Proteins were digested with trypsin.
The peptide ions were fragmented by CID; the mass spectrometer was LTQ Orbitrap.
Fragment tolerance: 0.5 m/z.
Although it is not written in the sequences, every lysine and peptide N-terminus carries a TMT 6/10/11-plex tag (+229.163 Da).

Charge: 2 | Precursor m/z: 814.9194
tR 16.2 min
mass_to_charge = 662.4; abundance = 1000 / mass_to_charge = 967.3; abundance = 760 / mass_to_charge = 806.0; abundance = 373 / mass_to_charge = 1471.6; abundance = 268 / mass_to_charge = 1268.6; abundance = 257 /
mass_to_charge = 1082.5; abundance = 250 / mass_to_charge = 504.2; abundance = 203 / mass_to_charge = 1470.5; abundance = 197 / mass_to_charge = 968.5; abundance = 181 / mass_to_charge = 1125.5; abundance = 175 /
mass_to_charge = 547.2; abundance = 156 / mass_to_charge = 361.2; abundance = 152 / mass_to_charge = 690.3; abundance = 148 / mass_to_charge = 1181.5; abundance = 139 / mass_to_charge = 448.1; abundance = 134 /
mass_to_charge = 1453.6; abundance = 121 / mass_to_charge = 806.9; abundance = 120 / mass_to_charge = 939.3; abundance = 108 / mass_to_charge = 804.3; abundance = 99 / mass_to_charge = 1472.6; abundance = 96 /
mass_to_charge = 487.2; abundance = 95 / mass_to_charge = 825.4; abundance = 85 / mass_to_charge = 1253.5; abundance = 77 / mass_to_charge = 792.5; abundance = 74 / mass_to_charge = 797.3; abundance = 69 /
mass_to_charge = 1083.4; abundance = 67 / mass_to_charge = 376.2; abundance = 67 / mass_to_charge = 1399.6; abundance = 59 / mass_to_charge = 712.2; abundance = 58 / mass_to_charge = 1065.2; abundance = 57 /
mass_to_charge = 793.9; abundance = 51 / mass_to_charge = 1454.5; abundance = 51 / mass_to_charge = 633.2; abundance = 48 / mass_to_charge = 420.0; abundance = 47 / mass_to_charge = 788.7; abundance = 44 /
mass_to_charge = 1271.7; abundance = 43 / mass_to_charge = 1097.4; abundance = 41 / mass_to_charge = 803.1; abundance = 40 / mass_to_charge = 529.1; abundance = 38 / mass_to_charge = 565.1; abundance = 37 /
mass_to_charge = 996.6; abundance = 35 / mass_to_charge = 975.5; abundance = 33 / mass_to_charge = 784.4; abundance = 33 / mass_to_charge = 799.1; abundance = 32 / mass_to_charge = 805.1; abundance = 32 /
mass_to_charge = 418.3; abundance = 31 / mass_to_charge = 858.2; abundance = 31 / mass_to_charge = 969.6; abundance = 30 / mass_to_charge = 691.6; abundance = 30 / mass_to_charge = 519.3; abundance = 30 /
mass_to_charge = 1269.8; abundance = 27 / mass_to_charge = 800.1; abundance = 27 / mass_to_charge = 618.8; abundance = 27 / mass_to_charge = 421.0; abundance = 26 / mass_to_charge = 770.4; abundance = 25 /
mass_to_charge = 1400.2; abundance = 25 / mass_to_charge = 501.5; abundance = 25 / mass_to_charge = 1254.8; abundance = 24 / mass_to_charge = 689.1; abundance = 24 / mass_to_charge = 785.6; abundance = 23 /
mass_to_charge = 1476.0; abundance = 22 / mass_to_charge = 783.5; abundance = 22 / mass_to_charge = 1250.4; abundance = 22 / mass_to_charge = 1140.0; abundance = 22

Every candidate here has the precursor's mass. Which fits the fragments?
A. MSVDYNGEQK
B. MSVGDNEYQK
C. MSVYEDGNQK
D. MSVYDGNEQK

A
The b and y ions that match come to 18 for A, 10 for B, 11 for C and 14 for D.

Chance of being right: 0.99
Marked peaks:
376.2: y1+
504.2: y2+
633.2: y3+
690.3: y4+
804.3: y5+
967.3: y6+
1082.5: y7+
1181.5: y8+
1268.6: y9+
361.2: b1+
448.1: b2+
547.2: b3+
662.4: b4+
825.4: b5+
939.3: b6+
996.6: b7+
1125.5: b8+
1253.5: b9+
487.2: y2-NH3+
1250.4: y9-H2O+
519.3: a3+
797.3: a5+
806.0: prec-H2O++
805.1: y5+ isotope
968.5: y6+ isotope
1083.4: y7+ isotope
1269.8: y9+ isotope